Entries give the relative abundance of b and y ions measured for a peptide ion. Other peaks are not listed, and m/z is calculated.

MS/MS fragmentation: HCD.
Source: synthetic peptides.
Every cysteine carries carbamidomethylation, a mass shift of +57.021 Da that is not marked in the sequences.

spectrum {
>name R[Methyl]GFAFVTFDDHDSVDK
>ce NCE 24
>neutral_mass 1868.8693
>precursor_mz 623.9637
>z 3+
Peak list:
147.113 [22][y1] 262.140 [16][y2] 346.698 [15][b6²⁺]
350.667 [22][y6²⁺] 397.221 [23][b7²⁺] 408.180 [22][y7²⁺]
446.251 [15][b4] 448.240 [12][y4] 465.694 [18][y8²⁺]
539.228 [42][y9²⁺] 563.267 [15][y5] 589.752 [64][y10²⁺]
593.319 [73][b5] 639.286 [5][y11²⁺] 654.312 [11][b11²⁺]
692.388 [70][b6] 700.326 [14][y6] 711.826 [29][b12²⁺]
712.820 [3][y12²⁺] 755.341 [22][b13²⁺] 793.436 [35][b7]
804.876 [23][b14²⁺] 815.353 [18][y7] 862.389 [100][b15²⁺]
930.380 [45][y8] 1055.531 [14][b9] 1077.448 [38][y9]
1170.558 [12][b10] 1178.496 [35][y10]
}

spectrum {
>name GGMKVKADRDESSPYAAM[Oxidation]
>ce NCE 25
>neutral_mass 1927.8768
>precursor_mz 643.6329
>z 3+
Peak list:
166.053 [85][y1] 237.090 [55][y2] 308.127 [15][y3]
473.254 [3][b5] 568.244 [5][y5] 637.812 [1][b12²⁺]
681.328 [14][b13²⁺] 729.854 [3][b14²⁺] 811.386 [43][b15²⁺]
846.904 [97][b16²⁺] 882.423 [100][b17²⁺]
}

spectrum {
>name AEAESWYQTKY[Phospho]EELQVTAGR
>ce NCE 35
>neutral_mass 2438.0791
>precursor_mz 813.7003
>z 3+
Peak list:
175.119 [18][y1] 201.087 [100][b2] 232.140 [9][y2]
272.124 [28][b3] 303.178 [22][y3] 404.225 [77][y4]
503.294 [62][y5] 631.352 [59][y6] 687.327 [6][y11²⁺]
737.851 [5][y12²⁺] 744.436 [29][y7] 873.479 [19][y8]
883.411 [9][y14²⁺] 976.451 [8][y15²⁺] 1002.521 [25][y9]
1019.967 [8][y16²⁺] 1120.007 [5][y18²⁺] 1245.551 [31][y10]
1373.646 [7][y11] 1474.694 [13][y12]
}

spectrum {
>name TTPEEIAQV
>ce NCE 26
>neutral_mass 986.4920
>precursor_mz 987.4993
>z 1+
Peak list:
246.145 [6][y2] 300.155 [2][b3] 317.182 [5][y3]
429.198 [3][b4] 430.266 [6][y4] 558.241 [28][b5]
559.309 [5][y5] 671.325 [39][b6] 742.362 [32][b7]
785.404 [100][y7] 870.420 [25][b8] 886.452 [1][y8]
}